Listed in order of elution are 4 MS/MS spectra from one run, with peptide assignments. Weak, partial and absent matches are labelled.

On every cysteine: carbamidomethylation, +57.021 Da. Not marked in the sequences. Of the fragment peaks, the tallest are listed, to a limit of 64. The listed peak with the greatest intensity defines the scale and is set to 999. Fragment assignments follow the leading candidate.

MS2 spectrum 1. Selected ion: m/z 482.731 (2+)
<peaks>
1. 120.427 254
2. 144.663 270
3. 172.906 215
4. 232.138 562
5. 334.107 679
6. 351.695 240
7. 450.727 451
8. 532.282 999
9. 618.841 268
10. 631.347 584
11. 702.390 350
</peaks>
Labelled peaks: 232.14 = y(2), 532.28 = y(5), 631.35 = y(6), 702.39 = y(7), 351.70 = y(7)++, 334.11 = b(3), 450.73 = parent-CH4SO++
Peptide call: M(+15.99)DAVGKDGR (prob. 99%)
Share of listed intensity explained: 79%
Bond coverage: 4 of 8
Peptide ends: one end was not made by the enzyme
Residues the ladder does not order: M1-D2, G5-D7, G8-R9

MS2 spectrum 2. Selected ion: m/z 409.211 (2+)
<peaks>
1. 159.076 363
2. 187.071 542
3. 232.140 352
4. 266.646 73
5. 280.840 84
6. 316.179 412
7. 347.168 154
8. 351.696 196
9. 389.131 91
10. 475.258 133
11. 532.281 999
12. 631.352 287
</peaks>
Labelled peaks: 232.14 = y(2), 347.17 = y(3), 475.26 = y(4), 532.28 = y(5), 266.65 = y(5)++, 631.35 = y(6), 316.18 = y(6)++, 351.70 = y(7)++, 187.07 = b(2), 159.08 = a(2)
Peptide call: DAVGKDGR (prob. 99%)
Share of listed intensity explained: 95%
Bond coverage: 6 of 7
Peptide ends: one end was not made by the enzyme
Residues the ladder does not order: G7-R8

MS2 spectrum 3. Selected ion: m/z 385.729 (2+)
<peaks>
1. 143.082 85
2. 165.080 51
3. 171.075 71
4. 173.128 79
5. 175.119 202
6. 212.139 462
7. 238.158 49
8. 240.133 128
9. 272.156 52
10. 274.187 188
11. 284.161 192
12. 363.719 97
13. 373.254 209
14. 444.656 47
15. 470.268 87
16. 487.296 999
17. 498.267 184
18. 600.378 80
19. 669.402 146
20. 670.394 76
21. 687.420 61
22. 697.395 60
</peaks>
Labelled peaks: 175.12 = y(1), 274.19 = y(2), 373.25 = y(3), 487.30 = y(4), 600.38 = y(5), 669.40 = y(6), 171.08 = b(2), 284.16 = b(3), 470.27 = y(4)-NH3, 143.08 = a(2)
Peptide call: TS(-18.01)INVVR (prob. 65%); alternatively T(-18.01)SINVVR (prob. 20%)

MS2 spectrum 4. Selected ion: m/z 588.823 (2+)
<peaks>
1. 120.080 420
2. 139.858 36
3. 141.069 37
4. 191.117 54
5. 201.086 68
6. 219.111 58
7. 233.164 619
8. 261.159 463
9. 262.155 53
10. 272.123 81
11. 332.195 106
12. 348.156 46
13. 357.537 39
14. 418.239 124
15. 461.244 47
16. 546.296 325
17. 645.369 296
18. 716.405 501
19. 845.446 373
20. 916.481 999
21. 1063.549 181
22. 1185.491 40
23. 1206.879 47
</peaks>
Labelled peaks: 262.16 = y(2), 418.24 = y(3), 546.30 = y(4), 645.37 = y(5), 716.41 = y(6), 845.45 = y(7), 916.48 = y(8), 1063.55 = y(9), 261.16 = b(2), 332.20 = b(3), 461.24 = b(4), 233.16 = a(2), 191.12 = internal FA-CO, 201.09 = internal AE, 219.11 = internal FA, 272.12 = internal AEA, 348.16 = internal FAE, 120.08 = F immonium
Peptide call: LFAEAVQK(+27.99)SR (prob. 85%)
Share of listed intensity explained: 96%
Bond coverage: 8 of 9
Residues the ladder does not order: S9-R10

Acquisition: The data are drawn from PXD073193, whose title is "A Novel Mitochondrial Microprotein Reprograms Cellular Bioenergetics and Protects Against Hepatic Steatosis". organism=Homo sapiens. Recorded for this sample: extract: immunoprecipitate, in-gel tryptic digest. Protein cleavage by trypsin. The measurements used Orbitrap Exploris 480 as the mass spectrometer and HCD for fragmentation.